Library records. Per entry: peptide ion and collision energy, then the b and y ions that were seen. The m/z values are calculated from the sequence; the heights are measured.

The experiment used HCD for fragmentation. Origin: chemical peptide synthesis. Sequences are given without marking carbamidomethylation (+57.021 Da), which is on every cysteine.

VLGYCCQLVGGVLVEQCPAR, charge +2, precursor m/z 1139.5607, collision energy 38
<peaks>
175.119[13%] "y1"
213.160[10%] "b2"
270.181[11%] "b3"
343.209[13%] "y3"
503.239[7%] "y4"
631.298[21%] "y5"
760.341[18%] "y6"
859.409[5%] "y7"
972.493[21%] "y8"
1071.562[9%] "y9"
1128.583[20%] "y10"
1185.604[100%] "y11"
1284.673[39%] "y12"
1397.757[15%] "y13"
1525.816[3%] "y14"
1685.846[3%] "y15"
</peaks>

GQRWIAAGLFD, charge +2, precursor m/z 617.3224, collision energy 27
<peaks>
134.045[2%] "y1"
186.087[1%] "b2"
281.113[95%] "y2"
342.188[3%] "b3"
394.197[3%] "y3"
420.727[13%] "b8^2+"
451.219[3%] "y4"
477.269[19%] "b9^2+"
522.256[4%] "y5"
528.268[4%] "b4"
550.804[4%] "b10^2+"
593.293[4%] "y6"
641.352[16%] "b5"
712.389[15%] "b6"
783.426[19%] "b7"
840.448[32%] "b8"
953.532[100%] "b9"
1048.557[1%] "y9"
1100.600[1%] "b10"
</peaks>

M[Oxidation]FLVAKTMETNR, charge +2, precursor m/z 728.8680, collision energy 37
<peaks>
175.119[16%] "y1"
289.162[5%] "y2"
295.111[56%] "b2"
390.210[14%] "y3"
408.195[72%] "b3"
440.221[5%] "y7^2+"
475.740[5%] "y8^2+"
507.264[2%] "b4"
519.252[7%] "y4"
525.274[4%] "y9^2+"
581.816[6%] "y10^2+"
650.293[17%] "y5"
655.350[4%] "y11^2+"
751.340[48%] "y6"
879.435[41%] "y7"
950.472[100%] "y8"
1049.541[62%] "y9"
1162.625[27%] "y10"
1309.693[3%] "y11"
</peaks>

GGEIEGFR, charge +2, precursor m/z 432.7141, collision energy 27
<peaks>
115.050[23%] "b2"
175.119[9%] "y1"
244.093[43%] "b3"
311.171[11%] "y5^2+"
322.187[3%] "y2"
357.177[4%] "b4"
379.209[54%] "y3"
508.251[100%] "y4"
621.336[56%] "y5"
750.378[7%] "y6"
</peaks>

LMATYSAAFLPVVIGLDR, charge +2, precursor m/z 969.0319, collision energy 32
<peaks>
175.119[30%] "y1"
245.132[30%] "b2"
290.146[4%] "y2"
316.169[14%] "b3"
403.230[3%] "y3"
417.217[5%] "b4"
460.251[16%] "y4"
573.336[9%] "y5"
580.280[2%] "b5"
672.404[6%] "y6"
809.386[2%] "b8"
868.525[100%] "y8"
981.609[42%] "y9"
1128.678[53%] "y10"
1199.715[55%] "y11"
1270.752[28%] "y12"
1357.784[51%] "y13"
1520.847[18%] "y14"
1621.895[6%] "y15"
1692.932[3%] "y16"
</peaks>

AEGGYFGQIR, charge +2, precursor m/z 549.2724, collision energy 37
<peaks>
175.119[19%] "y1"
201.087[33%] "b2"
258.108[5%] "b3"
288.203[7%] "y2"
310.679[1%] "y5^2+"
315.130[3%] "b4"
416.262[4%] "y3"
473.283[51%] "y4"
620.352[66%] "y5"
783.415[15%] "y6"
840.436[17%] "y7"
897.458[100%] "y8"
1026.500[3%] "y9"
</peaks>

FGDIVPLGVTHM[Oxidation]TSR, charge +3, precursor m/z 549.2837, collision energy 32
<peaks>
175.119[3%] "y1"
205.097[13%] "b2"
262.151[1%] "y2"
320.124[47%] "b3"
324.150[1%] "y5^2+"
363.199[2%] "y3"
374.674[4%] "y6^2+"
424.208[1%] "y7^2+"
433.208[9%] "b4"
452.719[15%] "y8^2+"
509.261[13%] "y9^2+"
510.234[4%] "y4"
532.277[3%] "b5"
557.787[100%] "y10^2+"
607.322[22%] "y11^2+"
647.293[6%] "y5"
721.377[1%] "y13^2+"
748.341[14%] "y6"
749.888[3%] "y14^2+"
847.409[3%] "y7"
904.431[18%] "y8"
1017.515[5%] "y9"
1114.567[19%] "y10"
</peaks>

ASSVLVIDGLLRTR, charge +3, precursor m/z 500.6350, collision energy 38
<peaks>
159.076[8%] "b2"
175.119[7%] "y1"
246.108[3%] "b3"
276.167[3%] "y2"
345.177[1%] "b4"
358.232[100%] "y6^2+"
415.746[8%] "y7^2+"
432.268[1%] "y3"
472.288[29%] "y8^2+"
521.822[48%] "y9^2+"
545.352[2%] "y4"
578.364[60%] "y10^2+"
627.898[11%] "y11^2+"
671.414[17%] "y12^2+"
714.930[5%] "y13^2+"
715.457[12%] "y6"
830.484[5%] "y7"
943.568[4%] "y8"
</peaks>

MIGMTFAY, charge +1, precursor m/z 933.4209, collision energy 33
<peaks>
182.081[7%] "y1"
245.132[26%] "b2"
253.118[20%] "y2"
302.153[100%] "b3"
400.187[5%] "y3"
433.194[9%] "b4"
501.234[3%] "y4"
534.241[8%] "b5"
681.310[3%] "b6"
752.347[3%] "b7"
</peaks>

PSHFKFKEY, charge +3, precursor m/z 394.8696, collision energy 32
<peaks>
161.579[5%] "b3^2+"
182.081[100%] "y1"
185.092[10%] "b2"
299.161[8%] "b5^2+"
311.124[6%] "y2"
322.151[42%] "b3"
431.229[6%] "y6^2+"
436.742[8%] "b7^2+"
439.219[67%] "y3"
469.219[10%] "b4"
499.758[33%] "y7^2+"
501.264[6%] "b8^2+"
543.274[44%] "y8^2+"
586.287[42%] "y4"
597.314[4%] "b5"
714.382[37%] "y5"
744.383[3%] "b6"
861.451[32%] "y6"
</peaks>

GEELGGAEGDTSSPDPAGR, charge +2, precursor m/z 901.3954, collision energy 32
<peaks>
175.119[3%] "y1"
187.071[35%] "b2"
232.140[7%] "y2"
303.178[2%] "y3"
316.114[40%] "b3"
400.230[100%] "y4"
429.198[3%] "b4"
486.219[3%] "b5"
515.257[4%] "y5"
543.241[2%] "b6"
612.310[26%] "y6"
614.278[6%] "b7"
687.300[1%] "y15^2+"
699.342[15%] "y7"
743.321[4%] "b8"
743.842[3%] "y16^2+"
786.374[14%] "y8"
887.422[23%] "y9"
915.369[1%] "b10"
1002.449[8%] "y10"
1059.470[44%] "y11"
1188.513[29%] "y12"
1259.550[12%] "y13"
1316.571[21%] "y14"
1373.593[44%] "y15"
1486.677[4%] "y16"
</peaks>